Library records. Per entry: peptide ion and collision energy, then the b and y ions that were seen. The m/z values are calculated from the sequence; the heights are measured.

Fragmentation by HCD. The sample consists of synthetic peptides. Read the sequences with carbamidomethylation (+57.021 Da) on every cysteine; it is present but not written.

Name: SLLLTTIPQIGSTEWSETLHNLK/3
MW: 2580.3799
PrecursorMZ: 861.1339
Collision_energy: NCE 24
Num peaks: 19
147.113 2 y1
201.123 15 b2
314.207 28 b3
427.292 7 b4
511.299 2 y4
528.339 4 b5
629.387 3 b6
742.471 1 b7
807.910 3 y14^2
920.465 100 y16^2
941.505 2 y8
977.007 15 y17^2
1027.531 16 y18^2
1078.055 32 y19^2
1127.584 2 y9
1134.597 17 y20^2
1191.139 6 y21^2
1501.728 2 y13
1839.924 2 y16

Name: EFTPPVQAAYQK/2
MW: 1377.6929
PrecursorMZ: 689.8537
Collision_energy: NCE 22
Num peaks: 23
147.113 5 y1
275.171 1 y2
277.118 43 b2
378.166 9 b3
438.235 8 y3
452.748 1 y8^2
475.219 2 b4
501.274 100 y9^2
509.272 2 y4
551.798 17 y10^2
572.271 11 b5
580.309 46 y5
625.332 8 y11^2
671.340 11 b6
708.367 31 y6
799.398 10 b7
807.436 16 y7
904.489 6 y8
941.473 2 b9
1001.541 20 y9
1102.589 72 y10
1232.595 2 b11
1249.658 2 y11

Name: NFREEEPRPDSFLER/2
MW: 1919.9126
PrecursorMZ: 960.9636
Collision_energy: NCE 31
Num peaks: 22
175.119 85 y1
418.220 12 b3
547.262 9 b4
558.793 5 y9^2
564.314 5 y4
623.315 4 y10^2
635.794 22 b10^2
651.346 100 y5
676.305 27 b5
752.357 4 y12^2
805.348 74 b6
809.386 5 b13^2
830.408 4 y13^2
863.426 19 y7
873.908 69 b14^2
903.942 5 y14^2
1058.501 11 b8
1116.580 37 y9
1245.622 10 y10
1270.581 47 b10
1374.665 5 y11
1746.808 26 b14

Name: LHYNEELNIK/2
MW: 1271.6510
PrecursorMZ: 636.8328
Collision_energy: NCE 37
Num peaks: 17
147.113 19 y1
251.150 100 b2
260.197 12 y2
374.240 18 y3
393.674 1 b6^2
414.214 20 b3
487.324 12 y4
528.257 3 b4
580.291 19 y9^2
616.366 5 y5
657.299 5 b5
745.409 3 y6
786.342 14 b6
859.452 11 y7
899.426 5 b7
1013.469 5 b8
1022.515 21 y8